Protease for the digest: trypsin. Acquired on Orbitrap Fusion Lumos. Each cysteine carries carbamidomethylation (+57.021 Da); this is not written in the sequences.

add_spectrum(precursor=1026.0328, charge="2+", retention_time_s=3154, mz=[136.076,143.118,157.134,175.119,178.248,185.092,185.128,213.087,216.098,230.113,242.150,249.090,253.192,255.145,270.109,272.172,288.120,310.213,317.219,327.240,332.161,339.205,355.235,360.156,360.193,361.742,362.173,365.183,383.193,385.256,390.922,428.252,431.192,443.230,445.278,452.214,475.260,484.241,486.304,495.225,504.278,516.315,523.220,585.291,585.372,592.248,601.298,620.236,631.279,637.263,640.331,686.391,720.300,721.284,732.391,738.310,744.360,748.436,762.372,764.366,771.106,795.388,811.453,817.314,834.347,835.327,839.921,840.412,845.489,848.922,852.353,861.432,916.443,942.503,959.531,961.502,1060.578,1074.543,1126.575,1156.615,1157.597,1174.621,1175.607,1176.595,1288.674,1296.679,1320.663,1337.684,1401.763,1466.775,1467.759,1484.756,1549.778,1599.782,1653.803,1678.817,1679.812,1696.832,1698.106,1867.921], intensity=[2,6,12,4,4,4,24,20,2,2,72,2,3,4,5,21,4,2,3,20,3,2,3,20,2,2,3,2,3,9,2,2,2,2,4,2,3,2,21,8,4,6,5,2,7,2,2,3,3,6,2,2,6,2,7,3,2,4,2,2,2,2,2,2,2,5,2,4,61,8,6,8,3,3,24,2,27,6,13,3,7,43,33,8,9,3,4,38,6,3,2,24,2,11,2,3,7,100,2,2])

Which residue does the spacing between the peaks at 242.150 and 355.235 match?
Gap: 113.085 | Match: leucine or isoleucine (L/I) | Residue mass: 113.084

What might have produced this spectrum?
#1 ALGLPDFYNTNPYVTLPR	confident, 99%

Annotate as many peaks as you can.
175.119 y1, 272.172 y2, 385.256 y3, 486.304 y4, 585.372 y5, 748.436 y6, 845.489 y7, 959.531 y8, 1060.578 y9, 1174.621 y10, 1337.684 y11, 1484.756 y12, 1599.782 y13, 1696.832 y14, 848.922 y14++, 185.128 b2, 242.150 b3, 355.235 b4, 255.145 y2-NH3, 942.503 y8-NH3, 1156.615 y10-H2O, 1157.597 y10-NH3, 1320.663 y11-NH3, 1678.817 y14-H2O, 1679.812 y14-NH3, 839.921 y14-H2O++, 840.412 y14-NH3++, 157.134 a2, 327.240 a4, 185.092 internal PD-CO, 213.087 internal PD, 216.098 internal NT, 360.156 internal PDF, 360.193 internal PYV, 383.193 internal GLPD, 523.220 internal PDFY, 637.263 internal PDFYN, 738.310 internal PDFYNT, 136.076 imm Y

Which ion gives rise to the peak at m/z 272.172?
m/z 272.172, ion y2, the last 2 residues (PR), charge 1+.

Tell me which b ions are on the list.
b2, b3 and b4.

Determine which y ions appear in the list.
y1, y2, y3, y4, y5, y6, y7, y8, y9, y10, y11, y12, y13 and y14.

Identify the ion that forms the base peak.
The ion y14 gives the peak at m/z 1696.832; it corresponds to the last 14 residues (PDFYNTNPYVTLPR), charge 1+.